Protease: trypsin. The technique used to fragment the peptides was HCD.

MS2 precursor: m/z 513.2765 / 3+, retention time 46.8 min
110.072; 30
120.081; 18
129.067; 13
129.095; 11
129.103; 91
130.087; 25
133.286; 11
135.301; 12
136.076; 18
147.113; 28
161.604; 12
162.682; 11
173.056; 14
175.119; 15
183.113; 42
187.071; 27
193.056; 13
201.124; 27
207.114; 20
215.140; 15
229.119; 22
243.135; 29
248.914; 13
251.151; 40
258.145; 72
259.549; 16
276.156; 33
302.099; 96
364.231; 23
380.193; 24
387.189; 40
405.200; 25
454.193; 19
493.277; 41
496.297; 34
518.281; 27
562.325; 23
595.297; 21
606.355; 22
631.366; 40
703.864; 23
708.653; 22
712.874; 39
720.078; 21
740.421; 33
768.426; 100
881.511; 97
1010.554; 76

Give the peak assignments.
147.11 = y1 +K; 276.16 = y2 +E; 405.20 = y3 +E; 518.28 = y4 +L; 631.37 = y5 +L; 768.43 = y6 +H; 881.51 = y7 +I; 1010.55 = y8 +E; 562.33 = y9 2+ +I; 712.87 = y12 2+ +N[Deamidated]GE; 229.12 = b2 +LN[Deamidated]; 129.10 = y1-H2O; 130.09 = y1-NH3; 387.19 = y3-H2O; 703.86 = y12-H2O 2+; 201.12 = a2; 258.15 = a3; 173.06 = internal N[Deamidated]G; 187.07 = internal GE; 215.14 = internal EI-CO; 243.14 = internal EI; 251.15 = internal IH; 302.10 = internal N[Deamidated]GE; 380.19 = internal EIH; 493.28 = internal IEIH; 110.07 = imm(H)

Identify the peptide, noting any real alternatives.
{"LN[Deamidated]GEIEIHLLEEK": 0.99}

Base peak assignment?
The peak at m/z 768.426 is assigned to y6, which represents the last 6 residues (HLLEEK), charge 1+.

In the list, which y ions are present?
y1, y2, y3, y4, y5, y6, y7, y8, y9 and y12.